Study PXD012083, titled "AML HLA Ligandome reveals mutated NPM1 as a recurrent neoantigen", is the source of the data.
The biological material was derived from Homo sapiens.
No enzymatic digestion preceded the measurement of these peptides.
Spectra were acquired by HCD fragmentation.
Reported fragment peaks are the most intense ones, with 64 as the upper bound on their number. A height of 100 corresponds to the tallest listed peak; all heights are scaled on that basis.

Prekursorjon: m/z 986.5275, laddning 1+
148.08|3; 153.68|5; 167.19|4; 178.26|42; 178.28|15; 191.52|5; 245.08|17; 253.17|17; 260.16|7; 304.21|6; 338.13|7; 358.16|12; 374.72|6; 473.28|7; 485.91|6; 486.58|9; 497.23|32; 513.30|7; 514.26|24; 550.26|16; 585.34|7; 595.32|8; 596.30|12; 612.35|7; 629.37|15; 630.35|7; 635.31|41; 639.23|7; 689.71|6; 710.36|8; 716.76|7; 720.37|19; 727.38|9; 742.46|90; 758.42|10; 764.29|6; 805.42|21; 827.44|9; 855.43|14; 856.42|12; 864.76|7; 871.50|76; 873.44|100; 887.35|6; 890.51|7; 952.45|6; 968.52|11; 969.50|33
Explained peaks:
* 260.16 = y2
* 473.28 = y4
* 629.37 = y5
* 742.46 = y6
* 871.50 = y7
* 245.08 = b2
* 358.16 = b3
* 514.26 = b4
* 727.38 = b6
* 855.43 = b7
* 612.35 = y5-NH3
* 497.23 = b4-NH3
* 595.32 = b5-H2O
* 596.30 = b5-NH3
* 710.36 = b6-NH3
* 827.44 = a7
* 968.52 = prec-H2O
* 969.50 = prec-NH3
First choice: DELRVNQL
How sure: 99%
Mods: none | Precursor error: +1.0 ppm | Explained intensity: 48% | Bonds covered: 6 of 7 | Order taken from the database: V5-N6